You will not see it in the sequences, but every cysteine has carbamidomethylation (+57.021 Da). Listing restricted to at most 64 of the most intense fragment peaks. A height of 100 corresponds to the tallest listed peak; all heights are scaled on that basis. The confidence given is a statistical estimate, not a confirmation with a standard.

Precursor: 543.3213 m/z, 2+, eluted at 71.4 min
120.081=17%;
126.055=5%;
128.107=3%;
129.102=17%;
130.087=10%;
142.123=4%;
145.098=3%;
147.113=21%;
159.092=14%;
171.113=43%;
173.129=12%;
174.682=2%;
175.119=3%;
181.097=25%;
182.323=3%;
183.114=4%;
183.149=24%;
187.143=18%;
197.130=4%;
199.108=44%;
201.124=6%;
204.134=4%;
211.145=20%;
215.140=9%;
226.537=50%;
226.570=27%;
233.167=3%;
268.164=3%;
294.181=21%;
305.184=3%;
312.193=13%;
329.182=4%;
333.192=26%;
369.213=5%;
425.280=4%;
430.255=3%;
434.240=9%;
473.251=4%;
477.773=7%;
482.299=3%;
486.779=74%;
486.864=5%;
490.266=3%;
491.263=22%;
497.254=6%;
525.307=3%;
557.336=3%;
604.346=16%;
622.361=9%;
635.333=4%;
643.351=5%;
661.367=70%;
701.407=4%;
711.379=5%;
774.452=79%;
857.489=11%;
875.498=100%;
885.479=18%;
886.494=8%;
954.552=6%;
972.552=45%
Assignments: 129.102 y1-18; 130.087 y1-17; 147.113 y1; 159.092 imm. W; 171.113 int LG; 181.097 int PT-18; 183.149 a2; 187.143 int TL-28; 197.130 int TL-18; 199.108 int PT; 211.145 b2; 215.140 int TL; 294.181 b3-18; 312.193 b3; 329.182 int GLGT; 333.192 y2; 369.213 int PTLG; 425.280 b4; 434.240 y3; 473.251 y4-18; 477.773 y9-18^2; 482.299 b5; 486.779 y9^2; 491.263 y4; 604.346 y5; 643.351 y6-18; 661.367 y6; 774.452 y7; 857.489 y8-18; 875.498 y8; 972.552 y9
Best candidate: IPTLGLGTWK (prob. 0.99)
PTMs: none
Calculated mass: 1084.6281 Da
Precursor mass error: -0.0 ppm
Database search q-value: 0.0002
From protein: NADP-dependent oxidoreductase domain-containing protein (FOMPIDRAFT_128439, S8FL78)
Location: 15-24
Order not fixed by the main ion series: none

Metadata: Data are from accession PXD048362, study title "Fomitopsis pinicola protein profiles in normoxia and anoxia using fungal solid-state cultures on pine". Organism of origin: Fomitopsis pinicola. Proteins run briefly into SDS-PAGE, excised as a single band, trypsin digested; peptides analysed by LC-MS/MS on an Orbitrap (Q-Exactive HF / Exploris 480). Protease: trypsin. Instrument used: Orbitrap Exploris 480.